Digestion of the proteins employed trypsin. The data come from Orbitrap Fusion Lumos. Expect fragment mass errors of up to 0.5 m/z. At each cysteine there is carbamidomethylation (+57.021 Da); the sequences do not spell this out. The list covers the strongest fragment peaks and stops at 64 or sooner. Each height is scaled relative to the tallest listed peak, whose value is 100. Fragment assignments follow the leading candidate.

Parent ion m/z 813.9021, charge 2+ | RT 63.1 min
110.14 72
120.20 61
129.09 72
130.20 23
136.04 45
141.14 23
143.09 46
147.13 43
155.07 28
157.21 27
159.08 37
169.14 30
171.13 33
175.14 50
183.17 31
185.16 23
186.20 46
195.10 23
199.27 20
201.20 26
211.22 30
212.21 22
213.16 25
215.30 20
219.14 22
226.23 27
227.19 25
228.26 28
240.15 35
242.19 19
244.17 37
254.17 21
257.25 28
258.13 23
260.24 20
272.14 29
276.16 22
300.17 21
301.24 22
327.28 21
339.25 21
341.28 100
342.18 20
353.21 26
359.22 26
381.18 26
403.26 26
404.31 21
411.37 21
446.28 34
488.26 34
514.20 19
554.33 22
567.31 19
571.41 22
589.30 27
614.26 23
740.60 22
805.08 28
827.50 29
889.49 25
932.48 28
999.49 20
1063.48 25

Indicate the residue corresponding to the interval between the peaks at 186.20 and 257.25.
They sit 71.05 apart, and that matches alanine (A) (residue mass 71.04).

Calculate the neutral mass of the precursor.
Applying (m/z − 1.00728) × 2 yields 1625.790 Da.

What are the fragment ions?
[(147.13, "y1"), (244.17, "y2"), (341.28, "y3"), (932.48, "y8"), (186.20, "b2"), (257.25, "b3"), (129.09, "y1-H2O"), (226.23, "y2-H2O"), (169.14, "b2-NH3"), (240.15, "b3-NH3"), (514.20, "b5-H2O"), (805.08, "parent-H2O++"), (120.20, "imm F"), (136.04, "imm Y")]

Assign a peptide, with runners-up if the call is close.
QGAFQYPIYSMPPK
ID confidence: firm
Alternative assignments: n/a

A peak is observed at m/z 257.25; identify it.
The peak at m/z 257.25 is assigned to b3, which represents the first 3 residues (QGA), charge 1+.